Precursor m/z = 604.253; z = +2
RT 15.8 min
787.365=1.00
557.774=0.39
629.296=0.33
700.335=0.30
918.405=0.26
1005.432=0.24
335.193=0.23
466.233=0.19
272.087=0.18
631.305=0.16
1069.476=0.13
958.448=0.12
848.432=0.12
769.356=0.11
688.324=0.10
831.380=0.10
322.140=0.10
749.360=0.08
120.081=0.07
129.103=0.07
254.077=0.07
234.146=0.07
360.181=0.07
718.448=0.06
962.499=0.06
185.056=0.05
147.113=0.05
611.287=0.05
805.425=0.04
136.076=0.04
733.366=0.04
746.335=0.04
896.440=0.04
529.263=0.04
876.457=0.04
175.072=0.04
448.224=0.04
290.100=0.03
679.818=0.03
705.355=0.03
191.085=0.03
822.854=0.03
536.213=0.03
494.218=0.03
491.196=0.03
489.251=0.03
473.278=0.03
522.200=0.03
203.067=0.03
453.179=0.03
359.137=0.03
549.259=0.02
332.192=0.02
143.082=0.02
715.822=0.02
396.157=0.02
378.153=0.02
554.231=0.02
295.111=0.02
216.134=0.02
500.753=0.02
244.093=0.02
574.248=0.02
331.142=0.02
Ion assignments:
| m/z | ion |
|---|---|
| 147.113 | y1 +K |
| 234.146 | y2 +S |
| 335.193 | y3 +T |
| 466.233 | y4 +M |
| 629.296 | y5 +Y |
| 700.335 | y6 +A |
| 787.365 | y7 +S |
| 918.405 | y8 +M |
| 1005.432 | y9 +S |
| 203.067 | b2 +DS |
| 290.100 | b3 +S |
| 129.103 | y1-H2O |
| 216.134 | y2-H2O |
| 448.224 | y4-H2O |
| 611.287 | y5-H2O |
| 769.356 | y7-H2O |
| 494.218 | y9-H2O^2+ |
| 185.056 | b2-H2O |
| 272.087 | b3-H2O |
| 175.072 | a2 |
| 295.111 | int YM |
| 322.140 | int SAY |
| 396.157 | int YMT |
| 453.179 | int MSAY |
| 136.076 | immonium Y |
Peptide: DSSMSAYMTSK [confident, 99%]
Modifications: none | Molecular formula: C48H78N12O20S2 | Calculated mass: 1206.4897 Da | Protein: Histidine kinase/HSP90-like ATPase domain-containing protein (PPAR00522_LOCUS4329, A0A7S0YC02) | Residues: 590-600 | Neutral mass: 1206.491 Da | Residues whose order the peaks leave open: D1-S2

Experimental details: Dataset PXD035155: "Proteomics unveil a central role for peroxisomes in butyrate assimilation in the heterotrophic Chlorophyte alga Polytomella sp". This sample is of Polytomella sp. SAG 198.80 origin. Sample details: strain: SAG 198.80; material: cells; medium: HAP medium with acetate (1 gC/L); time: exponential growth phase. The protein sample was treated with trypsin for digestion. What were the spectra measured on? Q Exactive HF.